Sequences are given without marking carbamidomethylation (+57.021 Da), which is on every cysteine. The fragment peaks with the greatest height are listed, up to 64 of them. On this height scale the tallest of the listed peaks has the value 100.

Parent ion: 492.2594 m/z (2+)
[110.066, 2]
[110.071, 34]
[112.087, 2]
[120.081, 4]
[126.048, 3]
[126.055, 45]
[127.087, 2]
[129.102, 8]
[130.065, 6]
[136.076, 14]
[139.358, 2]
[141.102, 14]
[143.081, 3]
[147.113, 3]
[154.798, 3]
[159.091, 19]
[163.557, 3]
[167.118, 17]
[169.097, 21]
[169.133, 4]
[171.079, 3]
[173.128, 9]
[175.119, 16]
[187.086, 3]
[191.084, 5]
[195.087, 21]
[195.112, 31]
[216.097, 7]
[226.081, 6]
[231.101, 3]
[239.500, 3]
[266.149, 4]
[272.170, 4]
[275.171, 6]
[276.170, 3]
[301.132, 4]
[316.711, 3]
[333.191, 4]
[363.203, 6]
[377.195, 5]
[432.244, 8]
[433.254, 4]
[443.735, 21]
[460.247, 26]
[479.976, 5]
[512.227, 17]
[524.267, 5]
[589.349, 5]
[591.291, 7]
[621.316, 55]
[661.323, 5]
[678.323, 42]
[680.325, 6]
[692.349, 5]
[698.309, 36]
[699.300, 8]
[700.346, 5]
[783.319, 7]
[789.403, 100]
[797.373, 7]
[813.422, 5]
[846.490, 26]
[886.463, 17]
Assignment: PPPAPFAMR - 0.99
Molecular formula: C46H70N12O10S
Precursor mass error: -1.6 ppm
Matched intensity: 40%
Backbone bonds with an ion: 7 of 8
From protein: Melanoma inhibitory activity protein 2 (MIA2, Q96PC5)
Precursor neutral mass: 982.504 Da
Residues the ladder does not order: A7-M8
Ions assigned: imm. R-17 = 112.09 | imm. F = 120.08 | a(2) = 167.12 | y(1) = 175.12 | b(2) = 195.11 | int(PPA) = 266.15 | b(4) = 363.20 | y(3) = 377.20 | y(8)^2+ = 443.74 | b(5) = 460.25 | y(4) = 524.27 | y(5) = 621.32 | y(6) = 692.35 | y(7) = 789.40 | y(8) = 886.46

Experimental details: The sample originates from Homo sapiens. Fragmentation: HCD.